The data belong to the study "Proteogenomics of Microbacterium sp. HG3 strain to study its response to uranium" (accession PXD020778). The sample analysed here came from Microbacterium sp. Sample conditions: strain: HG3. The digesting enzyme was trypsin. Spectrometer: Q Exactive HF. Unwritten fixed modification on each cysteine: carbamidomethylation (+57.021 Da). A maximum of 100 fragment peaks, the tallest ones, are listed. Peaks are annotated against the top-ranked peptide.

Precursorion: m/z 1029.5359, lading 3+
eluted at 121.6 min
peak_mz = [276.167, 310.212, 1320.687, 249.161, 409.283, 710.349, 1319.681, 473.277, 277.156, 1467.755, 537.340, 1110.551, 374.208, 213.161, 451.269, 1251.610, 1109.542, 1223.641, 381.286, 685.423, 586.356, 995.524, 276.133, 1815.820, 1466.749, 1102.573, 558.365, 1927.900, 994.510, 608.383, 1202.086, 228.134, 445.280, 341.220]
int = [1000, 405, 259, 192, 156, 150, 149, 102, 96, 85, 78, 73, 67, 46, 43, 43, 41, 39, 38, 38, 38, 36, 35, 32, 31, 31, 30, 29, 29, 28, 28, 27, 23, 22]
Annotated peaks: y2 +TR = 276.167; y6 = 710.349; b2 +YL = 277.156; b3 +P = 374.208; b4 +V = 473.277; b5 +L = 586.356; b6 +V = 685.423; y15-NH3 = 1815.820; a2 = 249.161; a4 = 445.280; a5 = 558.365; VL internal = 213.161; VQ internal = 228.134; LPV internal = 310.212; LVQ internal = 341.220; PVLV internal = 409.283; PVLVQ internal = 537.340
Sequences that fit:
1. YLPVLVQAGLSLPDESYFRLDTFADTR [fairly high]
Formula: C142H216N34O43
Calculated monoisotopic mass: 3085.5761 Da
Error: +3.2 ppm
Explained intensity: 71%
Cleavages seen: 7 of 26
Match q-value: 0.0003
Neutral mass: 3085.586 Da